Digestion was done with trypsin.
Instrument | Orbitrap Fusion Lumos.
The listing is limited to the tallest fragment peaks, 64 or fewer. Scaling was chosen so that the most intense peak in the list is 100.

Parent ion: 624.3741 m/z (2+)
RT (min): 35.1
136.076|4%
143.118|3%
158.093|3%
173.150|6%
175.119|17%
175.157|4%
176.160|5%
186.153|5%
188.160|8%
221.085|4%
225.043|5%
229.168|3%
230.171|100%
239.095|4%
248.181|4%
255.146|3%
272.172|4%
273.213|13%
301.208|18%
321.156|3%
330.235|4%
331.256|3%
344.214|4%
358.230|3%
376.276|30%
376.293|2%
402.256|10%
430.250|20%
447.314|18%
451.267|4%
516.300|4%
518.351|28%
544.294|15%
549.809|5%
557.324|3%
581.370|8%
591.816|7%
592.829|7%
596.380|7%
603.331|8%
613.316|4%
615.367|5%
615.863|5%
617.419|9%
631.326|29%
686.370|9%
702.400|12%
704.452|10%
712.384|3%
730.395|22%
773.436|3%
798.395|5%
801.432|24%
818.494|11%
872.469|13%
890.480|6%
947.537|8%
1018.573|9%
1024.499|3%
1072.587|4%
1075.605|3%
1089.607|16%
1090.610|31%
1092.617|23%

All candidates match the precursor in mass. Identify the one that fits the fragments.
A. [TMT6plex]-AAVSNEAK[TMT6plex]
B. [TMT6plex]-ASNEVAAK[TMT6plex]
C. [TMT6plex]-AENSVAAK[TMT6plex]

C. Matching the b and y ions to the spectrum gives 6 for A, 10 for B and 14 for C.

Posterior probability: 99%
Matched peaks: intact tag 230.171; a1 273.213; b1 301.208; y5-NH3(2+) 344.214; y1 376.276; a2 402.256; b2 430.250; y2 447.314; a3 516.300; y3 518.351; b3 544.294; a4 603.331; b4-H2O 613.316; parent-H2O(2+) 615.367; parent-NH3(2+) 615.863; y4 617.419; b4 631.326; a5 702.400; y5 704.452; b5-H2O 712.384; b5 730.395; a6 773.436; b6 801.432; y6 818.494; b7 872.469; y7 947.537